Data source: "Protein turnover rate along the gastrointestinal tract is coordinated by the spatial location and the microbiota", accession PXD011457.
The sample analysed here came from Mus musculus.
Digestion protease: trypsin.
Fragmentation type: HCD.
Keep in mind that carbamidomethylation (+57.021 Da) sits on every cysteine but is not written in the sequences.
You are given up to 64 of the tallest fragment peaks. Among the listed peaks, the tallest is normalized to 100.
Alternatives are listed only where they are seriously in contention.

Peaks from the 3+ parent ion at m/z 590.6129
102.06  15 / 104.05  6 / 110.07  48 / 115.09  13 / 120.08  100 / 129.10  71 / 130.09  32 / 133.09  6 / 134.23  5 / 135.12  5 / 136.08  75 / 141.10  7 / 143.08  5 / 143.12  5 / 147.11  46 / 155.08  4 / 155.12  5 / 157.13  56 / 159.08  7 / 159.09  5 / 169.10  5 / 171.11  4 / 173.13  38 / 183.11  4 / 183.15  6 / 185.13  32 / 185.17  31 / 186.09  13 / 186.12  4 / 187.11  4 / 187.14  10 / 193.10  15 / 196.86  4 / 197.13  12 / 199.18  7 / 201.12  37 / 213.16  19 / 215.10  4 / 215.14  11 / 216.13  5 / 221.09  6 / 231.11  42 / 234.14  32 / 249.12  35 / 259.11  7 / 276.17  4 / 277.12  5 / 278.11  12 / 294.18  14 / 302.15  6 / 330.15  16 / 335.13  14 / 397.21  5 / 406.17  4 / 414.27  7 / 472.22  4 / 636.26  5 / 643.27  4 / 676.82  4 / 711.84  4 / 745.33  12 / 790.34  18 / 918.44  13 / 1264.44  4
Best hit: EFAAGYNVKFDMYSK - 0.99
Modifications: none
Formula: C82H116N18O24S
Theoretical neutral mass: 1768.8131 Da
Intensity explained: 48%
Bond coverage: 8 of 14
Measured neutral mass: 1768.817 Da
Marked peaks: {"a1": 102.06, "imm. M": 104.05, "imm. F": 120.08, "y1-H2O": 129.10, "y1-NH3": 130.09, "imm. Y": 136.08, "y1": 147.11, "y2-H2O": 216.13, "y2": 234.14, "a2": 249.12, "b2-H2O": 259.11, "b2": 277.12, "b3-H2O": 330.15, "internal GYN": 335.13, "y3": 397.21, "internal AGYN": 406.17, "y5": 643.27, "y12^2+": 711.84, "y6": 790.34, "y7": 918.44}